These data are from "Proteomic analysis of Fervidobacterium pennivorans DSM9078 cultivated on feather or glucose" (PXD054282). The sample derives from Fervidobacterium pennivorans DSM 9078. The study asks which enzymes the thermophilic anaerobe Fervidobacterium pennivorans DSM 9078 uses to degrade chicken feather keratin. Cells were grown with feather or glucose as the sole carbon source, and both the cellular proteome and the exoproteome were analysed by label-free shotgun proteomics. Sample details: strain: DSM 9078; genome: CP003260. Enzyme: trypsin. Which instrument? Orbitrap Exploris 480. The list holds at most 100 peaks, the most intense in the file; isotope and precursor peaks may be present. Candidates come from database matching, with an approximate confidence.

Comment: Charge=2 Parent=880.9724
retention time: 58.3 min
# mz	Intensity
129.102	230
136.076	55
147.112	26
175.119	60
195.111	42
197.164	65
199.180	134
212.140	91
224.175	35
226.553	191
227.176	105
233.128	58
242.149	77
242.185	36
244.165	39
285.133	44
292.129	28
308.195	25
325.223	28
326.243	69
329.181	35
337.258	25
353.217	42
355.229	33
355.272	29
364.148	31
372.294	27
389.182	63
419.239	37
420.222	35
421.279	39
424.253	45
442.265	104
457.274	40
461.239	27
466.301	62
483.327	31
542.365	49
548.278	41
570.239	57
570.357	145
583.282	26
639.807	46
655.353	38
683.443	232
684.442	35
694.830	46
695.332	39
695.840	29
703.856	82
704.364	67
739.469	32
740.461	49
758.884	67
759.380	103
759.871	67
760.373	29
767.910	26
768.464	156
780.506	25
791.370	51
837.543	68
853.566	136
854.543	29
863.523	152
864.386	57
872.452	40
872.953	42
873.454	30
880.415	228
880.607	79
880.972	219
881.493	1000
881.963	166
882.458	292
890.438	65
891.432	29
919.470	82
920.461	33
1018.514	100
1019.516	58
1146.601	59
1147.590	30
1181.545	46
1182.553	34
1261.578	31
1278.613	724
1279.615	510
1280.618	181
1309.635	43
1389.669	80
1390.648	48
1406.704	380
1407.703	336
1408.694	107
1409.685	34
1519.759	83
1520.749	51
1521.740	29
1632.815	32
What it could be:
1. KLLQPYQVNEELMR (prob. 0.99)
Formula: C78H129N21O23S
Calculated mass: 1759.9291 Da
Mass error: +0.7 ppm
Matched intensity: 31%
Backbone bonds with an ion: 11 of 13
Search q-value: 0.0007
Protein's organism: Fervidobacterium pennivorans
Precursor neutral mass: 1759.930 Da
Fragment annotation: immonium Y at 136.08, y1+ at 175.12, b2-H2O+ at 224.18, b2+ at 242.19, b3-H2O+ at 337.26, b3+ at 355.27, QPY internal at 389.18, y3+ at 419.24, b4-NH3+ at 466.30, b4+ at 483.33, y4+ at 548.28, y10++ at 639.81, y11-H2O++ at 694.83, y11-H2O++ M+1 at 695.33, y6+ at 791.37, parent-NH3++ at 872.45, parent-NH3++ M+1 at 872.95, parent-NH3++ M+2 at 873.45, parent++ at 880.97, y7+ at 890.44, y8+ at 1018.51, y8+ M+1 at 1019.52, y9+ at 1181.55, y9+ M+1 at 1182.55, y10-NH3+ at 1261.58, y10+ at 1278.61, y10+ M+1 at 1279.62, y10+ M+2 at 1280.62, y11-NH3+ at 1389.67, y12+ at 1519.76, y13+ at 1632.82